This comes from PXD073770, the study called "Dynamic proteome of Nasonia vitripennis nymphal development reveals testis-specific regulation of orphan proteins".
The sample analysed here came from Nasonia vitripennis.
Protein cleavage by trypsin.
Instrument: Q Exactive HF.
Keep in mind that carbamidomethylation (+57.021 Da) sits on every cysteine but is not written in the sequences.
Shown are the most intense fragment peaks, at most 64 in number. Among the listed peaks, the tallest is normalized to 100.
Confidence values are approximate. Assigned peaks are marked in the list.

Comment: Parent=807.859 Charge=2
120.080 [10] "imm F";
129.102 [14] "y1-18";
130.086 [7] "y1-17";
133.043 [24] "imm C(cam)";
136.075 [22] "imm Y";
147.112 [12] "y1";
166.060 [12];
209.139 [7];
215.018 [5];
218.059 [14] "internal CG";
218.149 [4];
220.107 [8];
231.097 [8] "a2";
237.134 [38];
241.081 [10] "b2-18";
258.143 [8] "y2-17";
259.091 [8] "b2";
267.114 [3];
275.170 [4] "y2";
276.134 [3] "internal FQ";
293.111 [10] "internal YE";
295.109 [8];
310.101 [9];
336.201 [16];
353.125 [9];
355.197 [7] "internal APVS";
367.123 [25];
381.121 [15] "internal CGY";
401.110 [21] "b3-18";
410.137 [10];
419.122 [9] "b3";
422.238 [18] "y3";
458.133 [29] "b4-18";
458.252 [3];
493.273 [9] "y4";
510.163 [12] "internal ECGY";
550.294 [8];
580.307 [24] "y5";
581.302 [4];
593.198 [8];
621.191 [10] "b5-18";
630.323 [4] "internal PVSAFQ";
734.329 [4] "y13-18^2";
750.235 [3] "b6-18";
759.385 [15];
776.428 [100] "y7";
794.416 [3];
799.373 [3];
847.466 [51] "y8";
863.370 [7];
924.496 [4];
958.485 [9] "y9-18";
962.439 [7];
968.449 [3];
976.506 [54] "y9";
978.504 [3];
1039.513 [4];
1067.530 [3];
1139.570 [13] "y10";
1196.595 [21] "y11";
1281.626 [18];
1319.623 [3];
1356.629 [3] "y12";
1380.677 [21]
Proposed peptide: EECGYEAPVSAFQK (99%)
Chemical formula: C70H103N17O25S
Share of listed intensity explained: 67%
Cleavages seen: 11 of 13
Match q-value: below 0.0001
Source protein: Uridine diphosphate glucose pyrophosphatase NUDT14 (100117070, A0A7M7GBY6)
Neutral mass: 1613.703 Da
Order not shown by the fragments: P8-V9